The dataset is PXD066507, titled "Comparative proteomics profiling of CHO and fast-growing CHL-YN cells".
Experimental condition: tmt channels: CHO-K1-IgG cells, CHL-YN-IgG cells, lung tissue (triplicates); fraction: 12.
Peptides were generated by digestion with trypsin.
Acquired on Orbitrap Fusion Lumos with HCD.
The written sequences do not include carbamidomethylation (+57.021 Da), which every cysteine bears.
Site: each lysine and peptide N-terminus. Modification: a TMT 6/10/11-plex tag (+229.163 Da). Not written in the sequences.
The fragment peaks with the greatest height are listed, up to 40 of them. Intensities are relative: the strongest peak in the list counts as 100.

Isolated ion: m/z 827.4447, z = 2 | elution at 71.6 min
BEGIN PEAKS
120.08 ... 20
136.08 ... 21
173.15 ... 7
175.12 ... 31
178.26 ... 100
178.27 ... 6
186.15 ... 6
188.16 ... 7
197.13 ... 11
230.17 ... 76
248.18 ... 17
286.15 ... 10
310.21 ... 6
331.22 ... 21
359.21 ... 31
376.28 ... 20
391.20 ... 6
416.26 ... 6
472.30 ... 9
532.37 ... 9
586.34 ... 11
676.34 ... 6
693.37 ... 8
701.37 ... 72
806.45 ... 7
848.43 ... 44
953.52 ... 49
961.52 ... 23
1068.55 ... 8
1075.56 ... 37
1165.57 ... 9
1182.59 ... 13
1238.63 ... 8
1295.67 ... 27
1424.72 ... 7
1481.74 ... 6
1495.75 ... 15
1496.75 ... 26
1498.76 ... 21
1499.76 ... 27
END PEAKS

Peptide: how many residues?
It contains 11 residues.

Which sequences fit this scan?
ELNDFINYLQR, 99%

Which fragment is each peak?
{"y1": 175.12, "y3": 416.26, "y5": 693.37, "y6": 806.45, "y7": 953.52, "y8": 1068.55, "y9": 1182.59, "y10": 1295.67, "b1": 359.21, "b2": 472.30, "b3": 586.34, "b4": 701.37, "b5": 848.43, "b6": 961.52, "b7": 1075.56, "b8": 1238.63, "y2-17": 286.15, "y5-17": 676.34, "y9-17": 1165.57, "a1": 331.22, "internal-INY": 391.20, "Imm-F": 120.08, "Imm-Y": 136.08, "whole tag": 230.17}

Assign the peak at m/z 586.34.
The ion observed at m/z 586.34 is b3. It represents the first 3 residues (ELN), charge 1+.

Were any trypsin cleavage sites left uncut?
No missed sites.

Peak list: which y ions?
y1, y3, y5, y6, y7, y8, y9 and y10.

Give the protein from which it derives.
Protein disulfide-isomerase (Pdia3, Q91Z81), residues 472 to 482 (not unique: other genes encoding it, 2).